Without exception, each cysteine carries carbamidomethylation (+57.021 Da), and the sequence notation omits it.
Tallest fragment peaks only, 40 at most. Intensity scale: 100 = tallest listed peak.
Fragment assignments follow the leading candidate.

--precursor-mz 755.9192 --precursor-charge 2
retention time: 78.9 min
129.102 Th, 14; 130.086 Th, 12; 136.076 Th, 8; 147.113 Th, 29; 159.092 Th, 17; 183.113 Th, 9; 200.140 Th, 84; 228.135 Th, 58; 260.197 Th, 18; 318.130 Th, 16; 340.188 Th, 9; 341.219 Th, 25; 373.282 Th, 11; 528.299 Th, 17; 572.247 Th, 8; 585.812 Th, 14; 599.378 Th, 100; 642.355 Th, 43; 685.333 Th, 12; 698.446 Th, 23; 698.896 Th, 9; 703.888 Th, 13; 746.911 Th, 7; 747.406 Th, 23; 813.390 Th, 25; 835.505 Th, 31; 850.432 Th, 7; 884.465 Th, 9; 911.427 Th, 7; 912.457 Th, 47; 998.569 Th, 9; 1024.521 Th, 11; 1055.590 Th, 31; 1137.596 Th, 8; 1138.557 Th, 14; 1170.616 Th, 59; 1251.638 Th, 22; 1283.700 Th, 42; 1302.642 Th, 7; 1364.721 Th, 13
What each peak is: y1-H2O = 129.102, y1-NH3 = 130.086, imm. Y = 136.076, y1 = 147.113, a2 = 200.140, b2 = 228.135, y2 = 260.197, int. PEL = 340.188, b3 = 341.219, y3 = 373.282, y9^2 = 528.299, y10^2 = 585.812, y5 = 599.378, y11^2 = 642.355, y6 = 698.446, y12^2 = 698.896, precursor-H2O^2 = 746.911, precursor-NH3^2 = 747.406, b7 = 813.390, y7 = 835.505, a8 = 884.465, b8 = 912.457, y8 = 998.569, y9 = 1055.590, b10 = 1138.557, y10 = 1170.616, b11 = 1251.638, y11 = 1283.700, b12 = 1364.721
Best hit: NLLDGYHVPELIK
Posterior probability: 0.99
Mods: none
Calculated monoisotopic mass: 1509.8191 Da
Precursor mass error: +3.1 ppm
Cleavages seen: 11 of 12
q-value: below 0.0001
Species: Cricetulus griseus
Order not shown by the fragments: P9-E10

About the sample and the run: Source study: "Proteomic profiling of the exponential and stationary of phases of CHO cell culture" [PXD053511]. The specimen is from Cricetulus griseus. Experimental condition: strain: CHO-K1GS (non-antibody producing); material: cell pellet; medium: CD FortiCHO with 4 mM L-glutamine; treatment: cycloheximide before harvest; dose: 100 µg/ml for 5 min; time: 96 h (exponential phase). The proteins had been digested by trypsin. MS/MS on Orbitrap Eclipse, fragmentation by HCD.